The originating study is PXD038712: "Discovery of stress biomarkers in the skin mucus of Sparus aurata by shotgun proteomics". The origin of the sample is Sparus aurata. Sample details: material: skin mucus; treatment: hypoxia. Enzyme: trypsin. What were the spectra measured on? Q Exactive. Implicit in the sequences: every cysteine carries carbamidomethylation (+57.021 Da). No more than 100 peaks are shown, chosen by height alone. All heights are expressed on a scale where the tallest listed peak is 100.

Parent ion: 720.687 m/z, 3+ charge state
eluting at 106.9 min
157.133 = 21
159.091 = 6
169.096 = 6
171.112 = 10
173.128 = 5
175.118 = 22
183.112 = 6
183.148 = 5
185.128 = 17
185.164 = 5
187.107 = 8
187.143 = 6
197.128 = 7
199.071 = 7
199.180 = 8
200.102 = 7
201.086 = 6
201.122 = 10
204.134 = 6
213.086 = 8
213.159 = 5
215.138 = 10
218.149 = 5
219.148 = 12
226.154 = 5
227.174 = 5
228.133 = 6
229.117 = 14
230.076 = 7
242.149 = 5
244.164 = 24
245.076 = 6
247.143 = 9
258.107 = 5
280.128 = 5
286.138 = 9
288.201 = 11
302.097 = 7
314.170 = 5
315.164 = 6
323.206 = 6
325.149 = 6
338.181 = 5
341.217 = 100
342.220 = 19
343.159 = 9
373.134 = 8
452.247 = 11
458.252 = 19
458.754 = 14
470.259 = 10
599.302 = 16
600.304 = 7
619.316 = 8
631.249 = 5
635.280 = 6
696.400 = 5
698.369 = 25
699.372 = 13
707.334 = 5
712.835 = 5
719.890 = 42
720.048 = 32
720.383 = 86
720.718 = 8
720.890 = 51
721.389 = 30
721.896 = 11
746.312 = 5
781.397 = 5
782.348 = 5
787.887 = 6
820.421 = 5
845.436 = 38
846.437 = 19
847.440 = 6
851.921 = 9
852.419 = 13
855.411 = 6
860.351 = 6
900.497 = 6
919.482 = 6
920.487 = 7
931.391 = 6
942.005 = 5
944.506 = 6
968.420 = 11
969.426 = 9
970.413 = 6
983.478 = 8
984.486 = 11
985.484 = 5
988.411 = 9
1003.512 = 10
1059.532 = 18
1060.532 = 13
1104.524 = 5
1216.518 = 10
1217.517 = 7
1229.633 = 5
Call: ALESGQCGGAGLDVFVEEPPK - highly likely
Mods: only the fixed ones
Molecular formula: C93H146N24O33S
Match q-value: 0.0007
Protein: D-3-phosphoglycerate dehydrogenase (PHGDH, A0A671YUI3)
Residues: 248-268
Neutral mass: 2159.039 Da
Residues whose order the peaks leave open: A1-L2, S4-C7, P20-K21
Peak labels: 244.16 is y2 | 341.22 is y3 | 171.11 is y3^2+ | 470.26 is y4 | 599.30 is y5 | 698.37 is y6 | 845.44 is y7 | 944.51 is y8 | 1059.53 is y9 | 1229.63 is y11 | 185.13 is b2 | 314.17 is b3 | 746.31 is b7 | 860.35 is b9 | 931.39 is b10 | 988.41 is b11 | 1216.52 is b13 | 226.15 is y2-H2O | 323.21 is y3-H2O | 452.25 is y4-H2O | 157.13 is a2 | 201.12 is internal LD-CO | 219.15 is internal VF-CO | 229.12 is internal LD | 242.15 is internal AGL | 247.14 is internal VF | 286.14 is internal GLD | 342.22 is y3 13C | 600.30 is y5 13C | 699.37 is y6 13C | 846.44 is y7 13C | 847.44 is y7 13C2 | 1060.53 is y9 13C | 1217.52 is b13 13C